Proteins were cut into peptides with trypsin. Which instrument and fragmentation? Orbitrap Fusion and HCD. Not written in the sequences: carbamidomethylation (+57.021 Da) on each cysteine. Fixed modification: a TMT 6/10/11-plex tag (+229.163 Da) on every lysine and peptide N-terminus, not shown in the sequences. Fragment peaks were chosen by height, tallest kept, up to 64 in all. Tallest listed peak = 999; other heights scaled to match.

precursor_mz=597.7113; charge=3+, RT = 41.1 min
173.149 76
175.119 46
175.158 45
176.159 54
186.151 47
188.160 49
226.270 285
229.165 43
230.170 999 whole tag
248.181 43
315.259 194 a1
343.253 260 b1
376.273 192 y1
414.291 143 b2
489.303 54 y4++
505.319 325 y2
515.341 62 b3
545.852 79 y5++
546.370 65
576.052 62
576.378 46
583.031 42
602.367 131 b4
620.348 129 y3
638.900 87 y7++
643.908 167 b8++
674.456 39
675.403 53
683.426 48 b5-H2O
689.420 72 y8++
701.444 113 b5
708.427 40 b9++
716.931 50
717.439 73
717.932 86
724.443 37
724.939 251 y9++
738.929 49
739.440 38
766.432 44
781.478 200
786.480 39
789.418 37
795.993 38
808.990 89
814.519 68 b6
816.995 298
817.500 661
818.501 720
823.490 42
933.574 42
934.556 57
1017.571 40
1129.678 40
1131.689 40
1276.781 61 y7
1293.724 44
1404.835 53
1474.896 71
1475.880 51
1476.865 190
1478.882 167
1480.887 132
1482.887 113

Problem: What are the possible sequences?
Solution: LATSVLKDEK
Confidence in the match: confident, 99%